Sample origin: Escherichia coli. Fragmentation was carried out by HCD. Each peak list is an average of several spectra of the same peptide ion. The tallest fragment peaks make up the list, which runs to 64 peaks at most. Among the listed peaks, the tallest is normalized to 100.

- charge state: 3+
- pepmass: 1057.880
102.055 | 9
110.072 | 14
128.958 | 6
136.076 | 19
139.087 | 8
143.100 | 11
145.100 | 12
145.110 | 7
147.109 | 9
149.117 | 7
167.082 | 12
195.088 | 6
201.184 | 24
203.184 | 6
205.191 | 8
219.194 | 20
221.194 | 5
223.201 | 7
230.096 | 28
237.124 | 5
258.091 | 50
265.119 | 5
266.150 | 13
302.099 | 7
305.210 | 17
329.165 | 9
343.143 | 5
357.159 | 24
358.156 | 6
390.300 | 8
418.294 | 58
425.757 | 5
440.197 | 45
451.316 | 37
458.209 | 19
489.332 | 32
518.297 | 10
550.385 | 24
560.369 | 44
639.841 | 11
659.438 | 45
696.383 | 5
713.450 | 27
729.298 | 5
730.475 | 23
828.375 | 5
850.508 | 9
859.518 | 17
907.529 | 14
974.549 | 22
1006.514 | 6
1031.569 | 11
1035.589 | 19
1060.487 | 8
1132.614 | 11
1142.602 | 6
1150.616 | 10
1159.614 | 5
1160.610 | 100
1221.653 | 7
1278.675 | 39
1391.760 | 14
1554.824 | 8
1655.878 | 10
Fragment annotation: {"imm(E)": 102.055, "imm(H)": 110.072, "imm(Y)": 136.076, "int. GH": 195.088, "int. PC[Carbamidomethyl]-CO": 230.096, "int. TY-CO": 237.124, "int. PC[Carbamidomethyl]": 258.091, "int. TY": 265.119, "int. EDG": 302.099, "tag ion": 305.210, "int. PC[Carbamidomethyl]V": 357.159, "int. GHY": 358.156, "a1": 390.300, "b1": 418.294, "y4²⁺": 425.757, "y1": 451.316, "int. PC[Carbamidomethyl]VT": 458.209, "b2": 489.332, "y7²⁺": 518.297, "y2": 550.385, "b3": 560.369, "y10²⁺": 639.841, "b4": 659.438, "y11²⁺": 696.383, "y3": 713.450, "b5": 730.475, "y4": 850.508, "b6": 859.518, "y5": 907.529, "b7": 974.549, "y16²⁺": 1006.514, "b8": 1031.569, "y7": 1035.589, "y8-H2O": 1132.614, "b9-H2O": 1142.602, "y8": 1150.616, "b9": 1160.610, "y9": 1221.653, "y10": 1278.675, "y11": 1391.760, "y12": 1554.824, "y13": 1655.878}
Suggested sequence: [iTRAQ8plex]-IAAVAEDGEPC[Carbamidomethyl]VTYIGADGAGHYVK[iTRAQ8plex], probability 0.99
Modifications: an iTRAQ 8-plex tag on the N-terminus, carbamidomethylation on C11 and an iTRAQ 8-plex tag on K25
Formula: C126[13C]14H219N35[15N]2O44S